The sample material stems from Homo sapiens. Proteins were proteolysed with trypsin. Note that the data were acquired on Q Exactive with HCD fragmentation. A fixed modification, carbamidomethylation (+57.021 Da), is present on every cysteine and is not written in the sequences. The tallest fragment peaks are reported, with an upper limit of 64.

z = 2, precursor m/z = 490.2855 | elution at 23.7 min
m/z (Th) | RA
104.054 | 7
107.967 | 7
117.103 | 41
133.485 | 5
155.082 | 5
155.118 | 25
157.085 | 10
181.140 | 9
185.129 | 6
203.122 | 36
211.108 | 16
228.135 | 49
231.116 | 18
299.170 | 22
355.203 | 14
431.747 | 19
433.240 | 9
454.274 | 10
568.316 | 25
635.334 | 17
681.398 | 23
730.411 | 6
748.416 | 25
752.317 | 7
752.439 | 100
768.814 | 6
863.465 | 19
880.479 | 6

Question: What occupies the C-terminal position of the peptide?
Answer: Arginine (R).

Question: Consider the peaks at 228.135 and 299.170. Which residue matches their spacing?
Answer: The residue mass of alanine (A) is 71.037, which matches the gap of 71.035.

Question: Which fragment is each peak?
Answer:
181.140	y1
355.203	y3
454.274	y4
568.316	y5
681.398	y6
752.439	y7
228.135	b2
299.170	b3
863.465	y8-NH3
431.747	y8-H2O^2
211.108	b2-NH3
185.129	internal AI

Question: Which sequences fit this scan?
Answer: VQAINVSSR(+6.02) [0.99]

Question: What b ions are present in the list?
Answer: b2 and b3.

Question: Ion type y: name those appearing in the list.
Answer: y1, y3, y4, y5, y6 and y7.